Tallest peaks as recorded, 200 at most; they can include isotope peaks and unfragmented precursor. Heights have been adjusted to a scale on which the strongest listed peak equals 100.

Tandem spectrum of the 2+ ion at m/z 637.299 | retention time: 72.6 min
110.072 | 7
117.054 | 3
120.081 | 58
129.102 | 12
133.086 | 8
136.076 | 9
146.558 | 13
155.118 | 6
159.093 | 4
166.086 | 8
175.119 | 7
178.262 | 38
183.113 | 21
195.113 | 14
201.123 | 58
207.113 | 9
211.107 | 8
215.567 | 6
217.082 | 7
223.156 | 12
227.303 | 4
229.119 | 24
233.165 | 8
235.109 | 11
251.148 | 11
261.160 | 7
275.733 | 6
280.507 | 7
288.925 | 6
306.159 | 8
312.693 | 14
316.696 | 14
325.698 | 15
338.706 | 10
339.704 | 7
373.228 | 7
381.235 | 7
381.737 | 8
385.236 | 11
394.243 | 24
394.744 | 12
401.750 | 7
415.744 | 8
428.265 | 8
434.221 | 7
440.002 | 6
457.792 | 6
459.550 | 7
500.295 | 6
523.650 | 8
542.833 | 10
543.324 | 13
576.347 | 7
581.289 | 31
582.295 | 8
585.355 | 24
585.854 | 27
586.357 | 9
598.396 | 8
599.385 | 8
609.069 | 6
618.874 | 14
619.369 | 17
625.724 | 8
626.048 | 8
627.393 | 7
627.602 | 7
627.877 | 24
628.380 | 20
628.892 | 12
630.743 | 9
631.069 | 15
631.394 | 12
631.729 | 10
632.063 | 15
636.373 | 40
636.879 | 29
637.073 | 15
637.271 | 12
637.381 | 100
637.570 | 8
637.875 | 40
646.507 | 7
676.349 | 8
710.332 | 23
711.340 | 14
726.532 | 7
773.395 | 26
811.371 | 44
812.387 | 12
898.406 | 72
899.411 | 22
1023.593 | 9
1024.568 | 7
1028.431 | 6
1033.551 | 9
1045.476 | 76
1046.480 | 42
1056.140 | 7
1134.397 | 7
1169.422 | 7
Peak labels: [(120.081, "immonium F"), (175.119, "y1"), (201.123, "a2"), (211.107, "b2-H2O"), (229.119, "b2"), (306.159, "y2"), (434.221, "y3"), (581.289, "y4"), (582.295, "y4 13C"), (710.332, "y5"), (711.340, "y5 13C"), (811.371, "y6"), (898.406, "y7"), (899.411, "y7 13C"), (1028.431, "y8-NH3"), (1045.476, "y8"), (1046.480, "y8 13C")]
Hits: {"EVFSTEFQMR": "99%"}
Chemical formula: C56H84N14O18S
Calculated mass: 1272.5809 Da
Intensity explained: 32%
Bonds covered: 8 of 9
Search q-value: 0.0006
Protein: SH2 domain-containing protein 3C (SH2D3C, Q8N5H7)
Protein's organism: Homo sapiens
Precursor neutral mass: 1272.583 Da
Order not fixed by the main ion series: E1-V2

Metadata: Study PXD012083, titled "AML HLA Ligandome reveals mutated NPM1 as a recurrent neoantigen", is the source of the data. Sample origin: Homo sapiens. Recorded for this sample: clinical group: acute myeloid leukemia; extract: HLA-bound peptides (immunoprecipitation). The peptides were analyzed without enzymatic digestion. The experiment used HCD for fragmentation.